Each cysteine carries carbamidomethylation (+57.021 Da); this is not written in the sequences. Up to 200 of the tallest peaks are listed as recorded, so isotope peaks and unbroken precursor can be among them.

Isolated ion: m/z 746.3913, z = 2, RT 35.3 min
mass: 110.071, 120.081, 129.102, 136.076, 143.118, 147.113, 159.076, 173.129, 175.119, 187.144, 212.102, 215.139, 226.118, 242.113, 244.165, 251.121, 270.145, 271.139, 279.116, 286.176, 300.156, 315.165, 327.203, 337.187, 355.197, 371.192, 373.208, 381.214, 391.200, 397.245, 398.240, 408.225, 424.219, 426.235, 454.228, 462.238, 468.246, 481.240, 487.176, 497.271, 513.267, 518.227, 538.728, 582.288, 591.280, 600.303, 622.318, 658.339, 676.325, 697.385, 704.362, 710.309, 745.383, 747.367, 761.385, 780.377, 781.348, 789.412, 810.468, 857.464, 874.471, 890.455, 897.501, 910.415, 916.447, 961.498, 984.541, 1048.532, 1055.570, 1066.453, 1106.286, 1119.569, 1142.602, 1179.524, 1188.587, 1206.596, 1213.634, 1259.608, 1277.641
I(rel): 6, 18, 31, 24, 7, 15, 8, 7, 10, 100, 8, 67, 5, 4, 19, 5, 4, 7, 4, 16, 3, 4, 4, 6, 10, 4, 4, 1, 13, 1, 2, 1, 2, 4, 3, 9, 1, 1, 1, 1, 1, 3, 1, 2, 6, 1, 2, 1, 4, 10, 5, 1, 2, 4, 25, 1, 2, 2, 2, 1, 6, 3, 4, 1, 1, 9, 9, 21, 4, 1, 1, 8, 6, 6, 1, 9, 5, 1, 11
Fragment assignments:
129.102 y1-H2O+
147.113 y1+
159.076 internal-AS
187.144 a2+
215.139 b2+
244.165 y2+
286.176 b3+
300.156 internal-GLE
327.203 y3-CH4SO+
355.197 b4-H2O+
371.192 internal-GLEA
373.208 b4+
391.200 y3+
398.240 y4-CH4SO+
426.235 b5-H2O+
462.238 y4+
513.267 b6-H2O+
591.280 y5+
600.303 b7-H2O+
697.385 y7-CH4SO+
704.362 y6+
761.385 y7+
810.468 y8-CH4SO+
874.471 y8+
897.501 y9-CH4SO+
961.498 y9+
984.541 y10-CH4SO+
1048.532 y10+
1055.570 y11-CH4SO+
1119.569 y11+
1142.602 y12-CH4SO+
1188.587 y12-H2O+
1206.596 y12+
1213.634 y13-CH4SO+
1277.641 y13+
Possible peptides:
* TLASASSLGLEAM[Oxidation]PK	almost certain
Elemental formula: C63H110N16O23S
Share of listed intensity explained: 72%
Probable second peptide in the scan: NSLECTLAETEAR, charge 2, m/z 747.35; its peaks: y1+ 175.119, b3+ 315.165, y6+ 676.325, y7+ 789.412, y8+ 890.455, y10+ 1179.524

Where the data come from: Digestion of the proteins employed trypsin. Measurements were performed with Q Exactive HF as the instrument.